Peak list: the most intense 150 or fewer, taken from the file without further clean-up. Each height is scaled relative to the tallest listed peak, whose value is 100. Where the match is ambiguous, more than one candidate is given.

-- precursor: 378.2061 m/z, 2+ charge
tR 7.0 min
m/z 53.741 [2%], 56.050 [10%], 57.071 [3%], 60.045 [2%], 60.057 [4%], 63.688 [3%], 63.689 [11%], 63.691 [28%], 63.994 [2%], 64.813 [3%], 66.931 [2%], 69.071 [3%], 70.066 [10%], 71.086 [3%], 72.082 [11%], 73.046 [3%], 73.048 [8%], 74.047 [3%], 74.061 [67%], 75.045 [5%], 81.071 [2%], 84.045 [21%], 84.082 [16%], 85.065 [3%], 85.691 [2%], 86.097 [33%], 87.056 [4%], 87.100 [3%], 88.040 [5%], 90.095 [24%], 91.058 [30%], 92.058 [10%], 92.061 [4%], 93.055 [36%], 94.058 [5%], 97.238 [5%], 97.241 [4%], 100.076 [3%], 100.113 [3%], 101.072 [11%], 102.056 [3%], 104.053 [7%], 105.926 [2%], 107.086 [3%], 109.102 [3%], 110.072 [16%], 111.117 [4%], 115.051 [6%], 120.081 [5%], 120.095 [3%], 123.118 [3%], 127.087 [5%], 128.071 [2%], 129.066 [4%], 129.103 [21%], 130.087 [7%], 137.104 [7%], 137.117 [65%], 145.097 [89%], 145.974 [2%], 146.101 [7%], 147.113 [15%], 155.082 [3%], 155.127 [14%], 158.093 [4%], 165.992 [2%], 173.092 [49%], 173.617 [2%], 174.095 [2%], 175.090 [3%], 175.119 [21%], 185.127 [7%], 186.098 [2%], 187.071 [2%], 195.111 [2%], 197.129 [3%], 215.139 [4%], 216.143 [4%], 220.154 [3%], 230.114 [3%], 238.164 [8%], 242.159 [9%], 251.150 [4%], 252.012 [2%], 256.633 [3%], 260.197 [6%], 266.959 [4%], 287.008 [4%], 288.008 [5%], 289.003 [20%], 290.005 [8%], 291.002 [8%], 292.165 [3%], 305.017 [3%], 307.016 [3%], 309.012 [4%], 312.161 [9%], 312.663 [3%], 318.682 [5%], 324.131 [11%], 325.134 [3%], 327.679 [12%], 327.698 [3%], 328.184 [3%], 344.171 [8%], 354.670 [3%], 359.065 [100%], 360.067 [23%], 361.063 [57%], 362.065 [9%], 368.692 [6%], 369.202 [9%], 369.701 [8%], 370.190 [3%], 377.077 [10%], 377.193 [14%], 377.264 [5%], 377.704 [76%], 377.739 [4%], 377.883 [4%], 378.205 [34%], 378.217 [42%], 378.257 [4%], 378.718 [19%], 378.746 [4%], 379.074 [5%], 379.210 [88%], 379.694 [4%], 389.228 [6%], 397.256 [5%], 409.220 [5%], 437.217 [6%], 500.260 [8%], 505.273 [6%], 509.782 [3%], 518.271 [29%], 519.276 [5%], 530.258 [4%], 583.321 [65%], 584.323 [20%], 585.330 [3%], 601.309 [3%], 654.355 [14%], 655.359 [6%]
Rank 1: TAGEHLK
Reliability: almost certain, 99%
Formula: C32H54N10O11; Theoretical neutral mass: 754.3974 Da; Precursor error: +0.4 ppm; Explained intensity: 34%; Bonds covered: 6 of 6; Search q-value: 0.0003; Protein: Signal recognition particle subunit SRP68 (Srp68, Q9VSS2); Position in protein: 181-187; Observed mass: 754.398 Da
Explained peaks: 74.061 [a1]; 84.045 [Imm-E-H2O]; 84.082 [Imm-K-NH3]; 86.097 [Imm-L/I]; 87.100 [Imm-L/I iso1]; 102.056 [Imm-E]; 110.072 [Imm-H]; 129.103 [y1-H2O]; 130.087 [y1-NH3]; 145.097 [a2]; 146.101 [a2 iso1]; 147.113 [y1]; 155.082 [b2-H2O]; 173.092 [b2]; 174.095 [b2 iso1]; 230.114 [b3]; 260.197 [y2]; 292.165 [y5²⁺]; 324.131 [int(GEH)]; 325.134 [int(GEH) iso1]; 327.679 [y6²⁺]; 328.184 [y6²⁺ iso1]; 369.202 [precursor-H2O²⁺]; 369.701 [precursor-H2O²⁺ iso1]; 378.205 [precursor²⁺]; 397.256 [y3]; 437.217 [int(GEHL)]; 583.321 [y5]; 584.323 [y5 iso1]; 585.330 [y5 iso2]; 654.355 [y6]; 655.359 [y6 iso1]

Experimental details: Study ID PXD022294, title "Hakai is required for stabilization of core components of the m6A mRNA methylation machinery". The sample derives from Drosophila melanogaster. Sample conditions: strain: S2R+; material: cells; silac mix: Hakai knockdown (heavy) vs lacZ control knockdown (light), forward. The proteins had been digested by trypsin. Tandem mass spectra were obtained on Q Exactive Plus by means of HCD fragmentation.